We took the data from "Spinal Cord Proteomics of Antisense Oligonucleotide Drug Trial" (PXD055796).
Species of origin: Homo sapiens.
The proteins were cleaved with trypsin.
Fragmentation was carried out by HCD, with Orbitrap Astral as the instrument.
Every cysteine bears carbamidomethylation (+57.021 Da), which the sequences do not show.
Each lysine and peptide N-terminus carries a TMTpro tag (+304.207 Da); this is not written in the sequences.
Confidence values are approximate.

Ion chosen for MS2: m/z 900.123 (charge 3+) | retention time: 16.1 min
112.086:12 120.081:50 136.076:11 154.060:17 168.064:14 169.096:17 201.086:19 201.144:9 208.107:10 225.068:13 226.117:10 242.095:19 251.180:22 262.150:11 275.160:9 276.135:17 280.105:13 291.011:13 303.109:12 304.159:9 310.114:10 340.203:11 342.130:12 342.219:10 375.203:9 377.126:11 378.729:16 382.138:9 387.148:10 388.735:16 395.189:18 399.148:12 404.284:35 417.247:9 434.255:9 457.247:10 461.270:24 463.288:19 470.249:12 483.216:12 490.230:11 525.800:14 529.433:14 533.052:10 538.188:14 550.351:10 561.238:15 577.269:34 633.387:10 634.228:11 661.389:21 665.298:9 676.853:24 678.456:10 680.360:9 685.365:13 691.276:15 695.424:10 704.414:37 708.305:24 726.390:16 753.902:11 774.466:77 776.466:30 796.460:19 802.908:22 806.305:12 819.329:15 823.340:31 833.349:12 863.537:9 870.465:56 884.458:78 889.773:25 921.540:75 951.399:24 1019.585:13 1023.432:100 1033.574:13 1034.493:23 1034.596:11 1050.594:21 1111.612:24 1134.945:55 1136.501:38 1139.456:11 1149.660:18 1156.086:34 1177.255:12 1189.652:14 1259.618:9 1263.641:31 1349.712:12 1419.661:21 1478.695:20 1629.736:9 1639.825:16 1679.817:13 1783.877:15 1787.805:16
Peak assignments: y6 = 708.305, y7 +D = 823.340, y8 +Q = 951.399, y13 = 1419.661, b1 +V = 404.284, b3 +EQ = 661.389, b4 +L = 774.466, b5 +F = 921.540, y6-17 = 691.276, y7-17 = 806.305, a3 = 633.387, int(FQV) = 375.203, imm R-17 = 112.086, imm F = 120.081
First choice: VEQLFQVMNGILAQDSACSQR [high, 90%]
Molecular formula: C108[13C]7H189N31[15N]2O37S2
Calculated monoisotopic mass: 2697.3539 Da
Explained intensity: 21%
Cleavages seen: 8 of 20
Protein's organism: Homo sapiens
Residues the ladder does not order: E2-Q3, Q6-M8, N9-A13, S16-R21